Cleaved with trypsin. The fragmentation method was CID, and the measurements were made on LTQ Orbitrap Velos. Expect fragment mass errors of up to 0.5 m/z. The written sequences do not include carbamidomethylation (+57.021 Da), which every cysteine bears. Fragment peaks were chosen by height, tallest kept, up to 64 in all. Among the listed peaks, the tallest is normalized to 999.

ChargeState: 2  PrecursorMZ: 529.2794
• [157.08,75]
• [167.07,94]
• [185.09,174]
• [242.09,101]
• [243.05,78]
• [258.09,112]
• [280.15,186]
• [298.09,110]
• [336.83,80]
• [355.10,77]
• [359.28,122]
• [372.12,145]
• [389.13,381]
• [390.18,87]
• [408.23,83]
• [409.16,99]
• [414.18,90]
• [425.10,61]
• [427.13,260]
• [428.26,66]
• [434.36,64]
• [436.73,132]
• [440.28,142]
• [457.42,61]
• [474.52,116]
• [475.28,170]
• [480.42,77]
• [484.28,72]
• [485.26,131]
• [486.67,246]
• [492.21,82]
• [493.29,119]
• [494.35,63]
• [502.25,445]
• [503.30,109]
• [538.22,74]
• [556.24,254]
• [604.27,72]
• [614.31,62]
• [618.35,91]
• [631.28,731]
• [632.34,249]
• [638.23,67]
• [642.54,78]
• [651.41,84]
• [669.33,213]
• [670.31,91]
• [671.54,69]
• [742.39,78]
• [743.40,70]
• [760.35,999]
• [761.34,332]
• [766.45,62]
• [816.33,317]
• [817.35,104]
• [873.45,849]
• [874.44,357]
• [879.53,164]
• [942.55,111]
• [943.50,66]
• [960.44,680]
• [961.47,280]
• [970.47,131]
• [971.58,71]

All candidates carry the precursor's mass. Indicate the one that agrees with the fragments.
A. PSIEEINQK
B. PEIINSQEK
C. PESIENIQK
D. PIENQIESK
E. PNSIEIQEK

Answer: A

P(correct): 0.99
Interpreted peaks:
157.08  a2
167.07  b2-H2O
185.09  b2
258.09  y2-NH3
280.15  b3-H2O
298.09  b3
372.12  y3-NH3
389.13  y3
390.18  y3 isotope
409.16  b4-H2O
427.13  b4
428.26  b4 isotope
484.28  y4-H2O
485.26  y4-NH3
502.25  y4
503.30  y4 isotope
538.22  b5-H2O
556.24  b5
614.31  y5-NH3
631.28  y5
632.34  y5 isotope
669.33  b6
670.31  b6 isotope
742.39  y6-H2O
760.35  y6
761.34  y6 isotope
766.45  b7-NH3
873.45  y7
874.44  y7 isotope
960.44  y8
961.47  y8 isotope